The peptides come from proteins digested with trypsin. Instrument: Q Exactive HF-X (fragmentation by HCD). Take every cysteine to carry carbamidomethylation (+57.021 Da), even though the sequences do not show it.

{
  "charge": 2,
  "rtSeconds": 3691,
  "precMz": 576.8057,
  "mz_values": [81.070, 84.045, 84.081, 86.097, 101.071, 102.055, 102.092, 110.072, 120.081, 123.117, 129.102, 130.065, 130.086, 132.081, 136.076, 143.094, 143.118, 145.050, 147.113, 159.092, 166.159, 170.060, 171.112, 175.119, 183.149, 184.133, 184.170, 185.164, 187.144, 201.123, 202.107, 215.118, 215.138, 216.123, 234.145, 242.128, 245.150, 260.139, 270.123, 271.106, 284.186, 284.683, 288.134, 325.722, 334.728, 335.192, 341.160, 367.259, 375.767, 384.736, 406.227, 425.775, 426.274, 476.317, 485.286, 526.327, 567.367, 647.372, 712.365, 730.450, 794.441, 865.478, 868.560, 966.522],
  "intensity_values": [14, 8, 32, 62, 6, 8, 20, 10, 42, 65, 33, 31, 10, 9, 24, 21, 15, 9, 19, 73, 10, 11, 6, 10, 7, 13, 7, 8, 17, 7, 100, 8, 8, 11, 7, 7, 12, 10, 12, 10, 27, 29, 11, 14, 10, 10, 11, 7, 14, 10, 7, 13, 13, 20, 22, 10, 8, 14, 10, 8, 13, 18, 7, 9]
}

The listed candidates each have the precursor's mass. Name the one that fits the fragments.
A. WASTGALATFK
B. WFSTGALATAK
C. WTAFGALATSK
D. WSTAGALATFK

Best fit: C
Matches among the b and y ions: 2 for A, 2 for B, 9 for C and 2 for D.

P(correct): 0.99
Peaks accounted for:
immonium K-NH3	84.081
immonium L/I	86.097
immonium F	120.081
y1-H2O	129.102
y1-NH3	130.086
y1	147.113
immonium W	159.092
y2	234.145
a2	260.139
b2-H2O	270.123
b2	288.134
y3	335.192
b3-H2O	341.160
y4	406.227
y7	647.372
y8	794.441
y9	865.478
y10	966.522